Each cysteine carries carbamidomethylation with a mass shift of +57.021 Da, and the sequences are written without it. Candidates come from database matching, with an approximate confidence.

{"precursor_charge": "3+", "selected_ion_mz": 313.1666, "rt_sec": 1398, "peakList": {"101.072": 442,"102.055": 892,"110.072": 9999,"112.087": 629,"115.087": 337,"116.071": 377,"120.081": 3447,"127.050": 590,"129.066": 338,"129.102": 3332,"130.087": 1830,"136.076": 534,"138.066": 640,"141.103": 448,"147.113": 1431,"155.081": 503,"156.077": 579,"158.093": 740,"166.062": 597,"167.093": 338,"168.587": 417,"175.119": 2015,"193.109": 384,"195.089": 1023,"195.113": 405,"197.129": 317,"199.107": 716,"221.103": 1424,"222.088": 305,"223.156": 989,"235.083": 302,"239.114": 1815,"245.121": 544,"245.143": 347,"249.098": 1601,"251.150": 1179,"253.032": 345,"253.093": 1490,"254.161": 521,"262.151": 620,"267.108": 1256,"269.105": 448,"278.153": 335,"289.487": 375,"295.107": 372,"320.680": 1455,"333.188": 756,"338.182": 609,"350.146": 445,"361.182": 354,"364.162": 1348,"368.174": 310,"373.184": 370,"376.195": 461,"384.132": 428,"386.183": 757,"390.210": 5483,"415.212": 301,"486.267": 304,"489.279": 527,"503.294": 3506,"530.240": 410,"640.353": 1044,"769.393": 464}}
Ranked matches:
1. APEHLGASR, probability 99%
Molecular formula: C39H64N14O13
Mass error: +0.3 ppm
Intensity explained: 58%
Bonds covered: 8 of 8
Annotation: 101.072 = internal-GA-CO, 102.055 = immonium E, 110.072 = immonium H, 112.087 = immonium R-NH3, 129.066 = internal-GA, 141.103 = a2, 158.093 = y1-NH3, 175.119 = y1, 223.156 = internal-HL-CO, 239.114 = internal-EH-CO, 245.121 = y2-NH3, 249.098 = internal-EH-H2O, 251.150 = internal-HL, 262.151 = y2, 267.108 = internal-EH, 289.487 = y8+++, 320.680 = y6++, 333.188 = y3, 364.162 = internal-PEH, 373.184 = y4-NH3, 376.195 = y7-H2O++, 390.210 = y4, 486.267 = y5-NH3, 503.294 = y5, 640.353 = y6, 769.393 = y7

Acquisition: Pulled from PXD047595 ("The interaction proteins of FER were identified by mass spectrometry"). Taxon: Arabidopsis thaliana. The enzyme used for digestion was trypsin. Peptides were fragmented with HCD and the spectra were recorded on Q Exactive Plus.